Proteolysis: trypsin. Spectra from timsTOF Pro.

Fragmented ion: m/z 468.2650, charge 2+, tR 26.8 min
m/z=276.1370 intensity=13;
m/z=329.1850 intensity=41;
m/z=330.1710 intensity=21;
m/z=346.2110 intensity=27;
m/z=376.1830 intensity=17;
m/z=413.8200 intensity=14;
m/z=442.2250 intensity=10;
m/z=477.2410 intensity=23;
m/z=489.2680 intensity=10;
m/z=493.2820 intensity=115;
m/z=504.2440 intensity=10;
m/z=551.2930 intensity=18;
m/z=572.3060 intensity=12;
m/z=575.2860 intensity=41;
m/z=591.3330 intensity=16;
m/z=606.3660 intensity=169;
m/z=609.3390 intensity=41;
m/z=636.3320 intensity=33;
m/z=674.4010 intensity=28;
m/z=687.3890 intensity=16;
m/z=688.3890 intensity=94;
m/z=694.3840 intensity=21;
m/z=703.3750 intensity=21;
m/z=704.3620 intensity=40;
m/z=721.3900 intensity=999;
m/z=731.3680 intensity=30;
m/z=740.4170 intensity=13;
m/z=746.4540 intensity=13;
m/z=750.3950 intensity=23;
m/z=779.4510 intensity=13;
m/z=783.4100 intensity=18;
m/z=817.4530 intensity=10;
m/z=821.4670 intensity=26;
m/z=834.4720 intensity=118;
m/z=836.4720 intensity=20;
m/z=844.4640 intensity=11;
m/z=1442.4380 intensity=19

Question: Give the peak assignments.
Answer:
346.2110  y3
493.2820  y4
606.3660  y5
721.3900  y6
834.4720  y7
330.1710  b3
329.1850  y3-17
703.3750  y6-18
704.3620  y6-17
817.4530  y7-17
572.3060  b5-18
276.1370  int(FQ)

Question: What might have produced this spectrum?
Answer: TLDLFQAK [confident]

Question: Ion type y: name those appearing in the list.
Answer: y3, y4, y5, y6 and y7.

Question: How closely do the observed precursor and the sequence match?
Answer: That is an error of +3.3 ppm, since the calculated m/z is 468.2635.

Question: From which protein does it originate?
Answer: PCI domain-containing protein (L915_03600, W2JJD9), residues 187 to 194; the same sequence is also encoded elsewhere (other genes: 4).